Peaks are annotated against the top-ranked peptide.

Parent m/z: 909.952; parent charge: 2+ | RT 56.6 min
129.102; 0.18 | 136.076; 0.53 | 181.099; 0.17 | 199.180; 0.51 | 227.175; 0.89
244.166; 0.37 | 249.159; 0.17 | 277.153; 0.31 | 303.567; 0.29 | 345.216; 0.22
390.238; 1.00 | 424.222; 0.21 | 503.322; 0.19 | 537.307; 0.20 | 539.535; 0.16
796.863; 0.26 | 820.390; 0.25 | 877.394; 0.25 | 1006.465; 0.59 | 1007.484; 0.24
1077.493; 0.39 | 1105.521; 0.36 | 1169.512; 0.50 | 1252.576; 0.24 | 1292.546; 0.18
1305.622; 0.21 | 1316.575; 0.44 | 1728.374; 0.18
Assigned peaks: y2+ +PK at 244.166 | y9+ at 1169.512 | y10+ +F at 1316.575 | y12++ +YL at 796.863 | b2+ +IL at 227.175 | b3+ +Y at 390.238 | b4+ +L at 503.322 | y1-H2O+ at 129.102 | y9-CH4SO+ at 1105.521 | y10-CH4SO+ at 1252.576 | a2+ at 199.180 | internal LY-CO at 249.159 | internal LY at 277.153 | internal YLF at 424.222 | internal LYLF at 537.307 | imm Y at 136.076
Proposed peptide: ILYLFYEDM[Oxidation]KENPK (confidence 0.99)
Modifications: oxidation on M9 | Molecular formula: C85H127N17O25S | Theoretical neutral mass: 1817.8910 Da

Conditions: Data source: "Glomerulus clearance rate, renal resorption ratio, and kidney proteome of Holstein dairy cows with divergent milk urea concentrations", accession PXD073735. This sample is of Bos taurus origin. The proteins underwent trypsin digestion. Acquisition was done on Q Exactive HF.